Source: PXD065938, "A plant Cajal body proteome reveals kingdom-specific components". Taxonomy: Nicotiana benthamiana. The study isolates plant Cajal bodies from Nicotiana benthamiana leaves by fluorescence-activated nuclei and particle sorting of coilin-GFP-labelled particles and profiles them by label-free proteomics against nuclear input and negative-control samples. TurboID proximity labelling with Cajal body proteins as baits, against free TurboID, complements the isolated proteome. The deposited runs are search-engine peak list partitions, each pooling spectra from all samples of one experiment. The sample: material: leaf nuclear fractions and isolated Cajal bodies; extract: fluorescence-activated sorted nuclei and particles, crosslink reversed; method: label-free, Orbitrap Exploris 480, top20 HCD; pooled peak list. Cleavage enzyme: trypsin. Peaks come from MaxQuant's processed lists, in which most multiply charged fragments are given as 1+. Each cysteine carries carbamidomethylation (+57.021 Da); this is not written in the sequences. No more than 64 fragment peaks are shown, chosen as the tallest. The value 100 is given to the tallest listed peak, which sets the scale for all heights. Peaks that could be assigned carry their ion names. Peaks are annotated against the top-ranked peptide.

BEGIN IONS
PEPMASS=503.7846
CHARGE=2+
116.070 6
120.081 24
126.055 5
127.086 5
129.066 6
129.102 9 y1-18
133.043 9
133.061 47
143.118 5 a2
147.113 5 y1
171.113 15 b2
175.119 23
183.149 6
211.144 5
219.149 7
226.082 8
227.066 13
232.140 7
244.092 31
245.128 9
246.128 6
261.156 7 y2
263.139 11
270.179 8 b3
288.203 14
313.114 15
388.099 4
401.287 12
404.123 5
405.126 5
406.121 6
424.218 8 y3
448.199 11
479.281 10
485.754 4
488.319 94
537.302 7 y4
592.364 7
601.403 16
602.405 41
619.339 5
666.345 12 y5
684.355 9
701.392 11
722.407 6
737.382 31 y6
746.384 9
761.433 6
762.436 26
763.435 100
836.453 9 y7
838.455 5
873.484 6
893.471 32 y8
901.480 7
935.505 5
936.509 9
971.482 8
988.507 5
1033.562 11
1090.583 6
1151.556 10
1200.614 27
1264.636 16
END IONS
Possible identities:
* LGVAELYNK - high
Modified residues: none; Formula: C46H75N11O14; Share of listed intensity explained: 16%; Bonds covered: 8 of 8; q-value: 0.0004